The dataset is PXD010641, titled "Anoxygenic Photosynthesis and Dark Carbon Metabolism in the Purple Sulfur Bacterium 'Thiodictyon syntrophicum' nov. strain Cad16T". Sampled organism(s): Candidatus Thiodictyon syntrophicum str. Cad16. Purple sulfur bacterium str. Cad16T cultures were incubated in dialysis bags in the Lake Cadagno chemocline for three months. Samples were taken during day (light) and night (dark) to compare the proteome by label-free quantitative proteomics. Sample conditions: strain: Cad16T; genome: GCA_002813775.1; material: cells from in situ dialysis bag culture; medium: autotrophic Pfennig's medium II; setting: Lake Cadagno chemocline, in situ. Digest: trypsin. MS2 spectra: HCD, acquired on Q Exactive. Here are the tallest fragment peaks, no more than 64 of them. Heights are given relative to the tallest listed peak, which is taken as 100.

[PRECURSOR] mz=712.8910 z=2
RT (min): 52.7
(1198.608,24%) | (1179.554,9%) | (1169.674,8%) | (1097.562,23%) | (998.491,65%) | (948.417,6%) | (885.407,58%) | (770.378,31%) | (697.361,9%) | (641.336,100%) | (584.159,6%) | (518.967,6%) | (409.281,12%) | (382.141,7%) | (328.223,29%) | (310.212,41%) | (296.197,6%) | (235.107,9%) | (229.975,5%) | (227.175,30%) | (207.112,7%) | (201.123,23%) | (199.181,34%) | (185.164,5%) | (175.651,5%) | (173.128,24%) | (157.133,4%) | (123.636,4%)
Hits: {"ILTVIDEPGPQSR": "99%"}
Molecular formula: C62H105N17O21; Backbone bonds with an ion: 6 of 12; From protein: PLD phosphodiesterase domain-containing protein (THSYN_13705, A0A2K8U8H4); Species: Candidatus Thiodictyon; Neutral mass: 1423.767 Da
Assigned peaks: y6 = 641.34, y7 = 770.38, y8 = 885.41, y9 = 998.49, y10 = 1097.56, y11 = 1198.61, b2 = 227.18, b3 = 328.22, b3-H2O = 310.21, b4-H2O = 409.28, a2 = 199.18, internal TV-CO = 173.13, internal TV = 201.12